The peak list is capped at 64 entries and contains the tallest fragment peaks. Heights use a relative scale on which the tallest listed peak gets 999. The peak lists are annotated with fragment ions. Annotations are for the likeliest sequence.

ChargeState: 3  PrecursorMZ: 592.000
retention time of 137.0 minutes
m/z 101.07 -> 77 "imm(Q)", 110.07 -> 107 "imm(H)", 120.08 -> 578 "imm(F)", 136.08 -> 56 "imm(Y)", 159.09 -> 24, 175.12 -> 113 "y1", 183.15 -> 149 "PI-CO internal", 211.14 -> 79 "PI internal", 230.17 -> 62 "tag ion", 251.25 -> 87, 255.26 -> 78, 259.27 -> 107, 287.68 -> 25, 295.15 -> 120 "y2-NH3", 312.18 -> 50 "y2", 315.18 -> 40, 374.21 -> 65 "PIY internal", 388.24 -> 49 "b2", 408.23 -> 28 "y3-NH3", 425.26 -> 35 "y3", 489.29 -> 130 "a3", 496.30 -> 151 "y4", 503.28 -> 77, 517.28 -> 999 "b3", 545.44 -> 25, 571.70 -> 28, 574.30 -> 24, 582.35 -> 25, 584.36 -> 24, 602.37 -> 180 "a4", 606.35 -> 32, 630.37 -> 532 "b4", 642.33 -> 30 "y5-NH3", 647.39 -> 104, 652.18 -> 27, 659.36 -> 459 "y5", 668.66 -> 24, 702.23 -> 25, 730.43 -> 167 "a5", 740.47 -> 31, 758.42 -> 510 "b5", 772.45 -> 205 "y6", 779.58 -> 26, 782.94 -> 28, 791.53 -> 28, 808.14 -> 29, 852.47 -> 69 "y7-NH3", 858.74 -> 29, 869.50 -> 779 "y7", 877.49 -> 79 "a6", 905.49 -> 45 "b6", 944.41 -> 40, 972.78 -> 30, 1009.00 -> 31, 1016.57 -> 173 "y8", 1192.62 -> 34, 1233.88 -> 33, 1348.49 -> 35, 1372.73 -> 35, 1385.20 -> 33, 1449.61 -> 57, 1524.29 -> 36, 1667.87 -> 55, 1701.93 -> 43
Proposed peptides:
* [TMT6plex]-GTEIQFPIYAIHR (very high)
PTMs: a TMT 6/10/11-plex tag on the N-terminus
Elemental formula: C80[13C]4H129N20[15N]O21
Theoretical neutral mass: 1772.9776 Da
Bonds covered: 11 of 12
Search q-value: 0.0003

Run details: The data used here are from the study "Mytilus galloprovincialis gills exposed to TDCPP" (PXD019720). Sample organism: Mytilus galloprovincialis. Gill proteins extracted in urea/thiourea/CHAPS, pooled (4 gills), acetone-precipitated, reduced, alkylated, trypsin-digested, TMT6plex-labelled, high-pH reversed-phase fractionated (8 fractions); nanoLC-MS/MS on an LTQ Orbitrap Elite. The sample: run type: fraction series; material: gills; mixed conditions: control, solvent control (acetone) and TDCPP 10 µg/L at 7 and 28 days; extract: high pH reversed-phase peptide fraction; fraction: fraction 6. Protease used: trypsin. The instrument in this experiment was LTQ Orbitrap Elite.